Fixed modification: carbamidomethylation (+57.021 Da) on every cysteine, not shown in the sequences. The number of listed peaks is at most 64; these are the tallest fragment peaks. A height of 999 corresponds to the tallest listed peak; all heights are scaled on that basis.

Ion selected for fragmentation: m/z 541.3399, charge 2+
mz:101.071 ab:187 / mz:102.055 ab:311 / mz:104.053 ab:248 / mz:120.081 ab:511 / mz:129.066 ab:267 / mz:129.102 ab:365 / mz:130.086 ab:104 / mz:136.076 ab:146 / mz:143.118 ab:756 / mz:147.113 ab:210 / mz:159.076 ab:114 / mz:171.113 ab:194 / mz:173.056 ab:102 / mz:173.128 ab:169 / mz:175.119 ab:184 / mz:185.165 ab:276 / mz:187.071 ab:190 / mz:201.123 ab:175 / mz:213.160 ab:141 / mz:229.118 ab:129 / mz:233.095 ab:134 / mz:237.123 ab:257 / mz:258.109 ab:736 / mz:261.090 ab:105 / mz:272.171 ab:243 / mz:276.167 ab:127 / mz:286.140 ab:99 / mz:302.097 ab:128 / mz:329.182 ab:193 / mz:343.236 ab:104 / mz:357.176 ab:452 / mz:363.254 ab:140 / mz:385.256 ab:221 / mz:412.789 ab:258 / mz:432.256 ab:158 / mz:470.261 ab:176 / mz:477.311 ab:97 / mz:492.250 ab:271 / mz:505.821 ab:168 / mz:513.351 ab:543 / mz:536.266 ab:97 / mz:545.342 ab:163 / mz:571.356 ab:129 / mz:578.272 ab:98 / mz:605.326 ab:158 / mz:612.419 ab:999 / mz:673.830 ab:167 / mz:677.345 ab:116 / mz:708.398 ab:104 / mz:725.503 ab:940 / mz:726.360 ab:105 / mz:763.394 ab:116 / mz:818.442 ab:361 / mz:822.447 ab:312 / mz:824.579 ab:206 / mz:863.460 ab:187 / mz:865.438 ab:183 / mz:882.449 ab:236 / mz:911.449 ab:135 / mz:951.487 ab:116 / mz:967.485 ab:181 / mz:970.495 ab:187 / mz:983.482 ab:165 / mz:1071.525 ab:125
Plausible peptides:
1) AGEVIVKIPR (0.50)
2) AGEVLVKIPR (0.50)
Observed mass: 1080.665 Da
Peaks accounted for for the first candidate:
- 101.07: a2
- 102.06: immonium E
- 129.07: b2
- 175.12: y1
- 258.11: b3
- 272.17: y2
- 286.14: GEV internal
- 329.18: a4
- 357.18: b4
- 363.25: y6++
- 385.26: y3
- 412.79: y7++
- 470.26: b5
- 477.31: y8++
- 505.82: y9++
- 513.35: y4
- 612.42: y5
- 725.50: y6
Another precursor seems to contribute: MENYIVSAR (2+), giving b2 261.09, y4 432.26, y5 545.34, y7 822.45, y8 951.49

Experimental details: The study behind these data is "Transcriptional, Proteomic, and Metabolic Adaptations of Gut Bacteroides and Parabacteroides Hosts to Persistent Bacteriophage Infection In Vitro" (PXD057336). The proteins had been digested by trypsin. The mass spectrometer used was Orbitrap Exploris 480, with HCD as the fragmentation method.